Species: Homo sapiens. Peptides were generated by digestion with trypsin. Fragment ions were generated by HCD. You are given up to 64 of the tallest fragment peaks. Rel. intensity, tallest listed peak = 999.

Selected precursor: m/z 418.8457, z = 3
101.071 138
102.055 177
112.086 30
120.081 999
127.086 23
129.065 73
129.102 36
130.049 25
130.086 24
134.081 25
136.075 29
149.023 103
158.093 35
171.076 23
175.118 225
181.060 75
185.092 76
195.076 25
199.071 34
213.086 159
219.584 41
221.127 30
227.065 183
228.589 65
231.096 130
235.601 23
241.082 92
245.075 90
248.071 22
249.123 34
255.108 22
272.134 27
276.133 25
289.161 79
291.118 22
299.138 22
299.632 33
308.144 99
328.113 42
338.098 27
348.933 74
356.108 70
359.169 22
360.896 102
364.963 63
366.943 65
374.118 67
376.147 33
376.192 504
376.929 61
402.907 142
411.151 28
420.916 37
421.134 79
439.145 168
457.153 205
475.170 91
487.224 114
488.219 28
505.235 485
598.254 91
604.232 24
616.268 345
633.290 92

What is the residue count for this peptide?
It has 10 residues.

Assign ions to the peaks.
  120.081 Imm-F
  376.192 y3
  505.235 y4
  616.268 y5-NH3
  175.118 y1
  457.153 b4-H2O
  227.065 b2-H2O
  102.055 a1
  213.086 internal ET-H2O
  101.071 Imm-Q
  231.096 internal ET
  487.224 y4-H2O
  308.144 y5-H2O++
  633.290 y5
  245.075 b2
  289.161 y2
  356.108 b3-H2O
  374.118 b3
  158.093 y1-NH3
  249.123 internal TF
  112.086 Imm-R-NH3
  221.127 internal TF-CO
  272.134 y2-NH3
  276.133 internal FQ
  359.169 y3-NH3

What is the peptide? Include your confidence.
1) EDETFQESNR	0.99

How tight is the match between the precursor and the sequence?
Theoretical m/z = 418.8460, thus error = -0.6 ppm.